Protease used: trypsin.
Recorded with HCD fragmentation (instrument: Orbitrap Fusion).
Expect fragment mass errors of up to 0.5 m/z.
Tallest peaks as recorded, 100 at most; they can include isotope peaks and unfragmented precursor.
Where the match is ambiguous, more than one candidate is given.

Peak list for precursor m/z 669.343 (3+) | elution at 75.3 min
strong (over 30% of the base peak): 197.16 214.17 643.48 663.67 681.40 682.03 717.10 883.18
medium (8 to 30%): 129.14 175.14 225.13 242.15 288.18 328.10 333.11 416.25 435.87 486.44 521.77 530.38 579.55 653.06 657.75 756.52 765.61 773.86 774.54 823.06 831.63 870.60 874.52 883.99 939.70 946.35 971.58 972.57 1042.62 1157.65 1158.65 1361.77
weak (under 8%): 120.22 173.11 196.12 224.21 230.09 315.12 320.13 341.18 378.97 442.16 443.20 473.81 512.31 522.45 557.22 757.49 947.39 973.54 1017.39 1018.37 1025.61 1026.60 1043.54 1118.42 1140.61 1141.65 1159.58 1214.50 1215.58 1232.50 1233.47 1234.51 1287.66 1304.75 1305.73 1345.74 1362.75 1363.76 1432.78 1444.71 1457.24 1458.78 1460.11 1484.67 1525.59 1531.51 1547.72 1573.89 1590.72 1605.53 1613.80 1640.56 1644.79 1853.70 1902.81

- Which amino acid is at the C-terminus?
  Arginine (R)

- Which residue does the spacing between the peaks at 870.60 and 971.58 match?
  A residue mass of 101.05, that of threonine (T), matches the observed gap of 100.98.

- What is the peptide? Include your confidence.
  QLCDNAGFDATNILNKLR [confident]

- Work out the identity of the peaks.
  imm. F (120.22) | b3²⁺ (173.11) | y1 (175.14) | a2 (214.17) | b2-H2O (224.21) | b2-NH3 (225.13) | b2 (242.15) | y2 (288.18) | b3-NH3 (328.10) | y6²⁺ (378.97) | y3 (416.25) | y7²⁺ or y11³⁺ (435.87) | b4-H2O (442.16) | b9-H2O²⁺ (473.81) | y8²⁺ (486.44) | y4-H2O (512.31) | y9²⁺ (521.77) | y4 (530.38) | b5-NH3 (557.22) | y10²⁺ (579.55) | y5 (643.48) | y11²⁺ (653.06) | prec-H2O³⁺ (663.67) | y12²⁺ (681.40) | y13²⁺ (717.10) | y6 (756.52) | y6 iso1 (757.49) | y14²⁺ (773.86) | y15²⁺ (831.63) | y7 (870.60) | y16²⁺ (883.18) | y17²⁺ (939.70) | b9-H2O (946.35) | y8 (971.58) | y8 iso1 (972.57) | b10-H2O (1017.39) | y9-NH3 (1025.61) | y9 (1042.62) | y9 iso1 (1043.54) | b11-H2O (1118.42) | y10-NH3 (1140.61) | y10-NH3 iso1 (1141.65) | y10 (1157.65) | y10 iso1 (1158.65) | b12-H2O (1232.50) | y11 (1304.75) | y11 iso1 (1305.73) | y12 (1361.77) | y12 iso1 (1362.75) | y13 (1432.78) | b15 (1590.72)